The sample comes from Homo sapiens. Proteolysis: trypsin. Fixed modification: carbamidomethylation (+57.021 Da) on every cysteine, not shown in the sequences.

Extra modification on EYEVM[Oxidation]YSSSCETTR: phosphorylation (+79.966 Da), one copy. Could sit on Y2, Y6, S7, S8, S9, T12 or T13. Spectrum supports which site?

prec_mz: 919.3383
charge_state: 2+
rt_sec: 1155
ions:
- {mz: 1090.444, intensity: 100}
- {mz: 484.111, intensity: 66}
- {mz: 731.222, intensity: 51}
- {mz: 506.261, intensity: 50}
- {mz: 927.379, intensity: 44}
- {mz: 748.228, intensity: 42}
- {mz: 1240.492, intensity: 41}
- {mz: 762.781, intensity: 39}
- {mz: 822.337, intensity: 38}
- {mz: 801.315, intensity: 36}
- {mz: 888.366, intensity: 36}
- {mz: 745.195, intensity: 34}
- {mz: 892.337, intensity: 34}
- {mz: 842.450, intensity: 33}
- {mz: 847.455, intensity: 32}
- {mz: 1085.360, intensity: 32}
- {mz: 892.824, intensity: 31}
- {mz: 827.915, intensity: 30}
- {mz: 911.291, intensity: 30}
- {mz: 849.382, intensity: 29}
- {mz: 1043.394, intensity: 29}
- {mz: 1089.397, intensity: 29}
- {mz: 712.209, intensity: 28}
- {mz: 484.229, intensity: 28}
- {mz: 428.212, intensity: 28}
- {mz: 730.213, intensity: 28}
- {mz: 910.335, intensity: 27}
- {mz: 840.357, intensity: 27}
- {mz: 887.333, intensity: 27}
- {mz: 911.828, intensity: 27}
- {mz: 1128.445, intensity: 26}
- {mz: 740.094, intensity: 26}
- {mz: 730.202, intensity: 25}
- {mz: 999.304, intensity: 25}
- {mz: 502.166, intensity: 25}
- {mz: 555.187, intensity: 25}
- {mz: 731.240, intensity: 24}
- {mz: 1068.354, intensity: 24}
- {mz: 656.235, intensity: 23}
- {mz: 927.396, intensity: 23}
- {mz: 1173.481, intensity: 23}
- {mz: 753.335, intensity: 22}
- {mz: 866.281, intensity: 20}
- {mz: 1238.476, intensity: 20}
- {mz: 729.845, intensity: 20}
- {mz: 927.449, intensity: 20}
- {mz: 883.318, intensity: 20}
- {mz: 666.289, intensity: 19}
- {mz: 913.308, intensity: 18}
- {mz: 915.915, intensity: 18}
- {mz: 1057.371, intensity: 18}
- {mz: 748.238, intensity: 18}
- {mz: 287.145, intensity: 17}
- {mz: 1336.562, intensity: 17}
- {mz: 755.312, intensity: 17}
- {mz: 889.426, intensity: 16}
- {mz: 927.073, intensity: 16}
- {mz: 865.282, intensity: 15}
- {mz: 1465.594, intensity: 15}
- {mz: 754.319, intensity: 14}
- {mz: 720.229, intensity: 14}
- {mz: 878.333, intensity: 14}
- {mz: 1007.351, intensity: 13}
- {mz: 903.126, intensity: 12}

Ion evidence (b5 at 748.228, y9 at 1090.444 and y11 at 1336.562) fits Y2, not Y6. b5 at 748.228, y8 at 927.379 and y9 at 1090.444 can be explained by Y2 but not by S7. The modification must be on Y2, not on S8, to fit b5 at 748.228, y8 at 927.379 and y9 at 1090.444. The modified site is Y2, giving EY[Phospho]EVM[Oxidation]YSSSCETTR.

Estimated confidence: 99%
Fragment ions: 1090.444 is y9 | 484.111 is b3-H2O | 506.261 is y4 | 927.379 is y8 | 748.228 is b5 | 822.337 is y7-H2O | 1085.360 is b8 | 911.291 is b6 | 730.213 is b5-H2O | 910.335 is parent-H2O 2+ | 840.357 is y7 | 887.333 is parent-CH4SO 2+ | 1173.481 is y10-CH4SO | 666.289 is y5 | 1336.562 is y11 | 1465.594 is y12 | 720.229 is a5